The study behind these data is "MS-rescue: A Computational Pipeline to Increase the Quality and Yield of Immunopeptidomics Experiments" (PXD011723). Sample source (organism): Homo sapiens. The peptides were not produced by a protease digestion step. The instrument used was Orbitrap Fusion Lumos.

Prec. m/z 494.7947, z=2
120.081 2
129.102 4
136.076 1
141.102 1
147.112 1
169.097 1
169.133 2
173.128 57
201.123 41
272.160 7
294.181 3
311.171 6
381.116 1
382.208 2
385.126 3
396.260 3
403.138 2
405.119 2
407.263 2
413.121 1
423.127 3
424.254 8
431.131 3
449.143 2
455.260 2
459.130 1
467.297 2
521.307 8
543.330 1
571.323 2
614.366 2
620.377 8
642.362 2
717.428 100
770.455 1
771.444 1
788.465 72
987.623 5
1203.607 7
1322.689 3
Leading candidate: SLAPVNIFK
How sure: very strong
Modified residues: none | Chemical formula: C47H77N11O12 | Calculated mass: 987.5753 Da | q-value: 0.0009
Annotated peaks: {"imm. F": 120.081, "y1-H2O": 129.102, "int AP-CO": 141.102, "y1": 147.112, "int AP": 169.097, "a2": 173.128, "b2": 201.123, "b3": 272.160, "y2": 294.181, "int PVN": 311.171, "int APVN": 382.208, "y3": 407.263, "int PVNI": 424.254, "y4": 521.307, "int PVNIF": 571.323, "y5": 620.377, "y6": 717.428, "y7-NH3": 771.444, "y7": 788.465}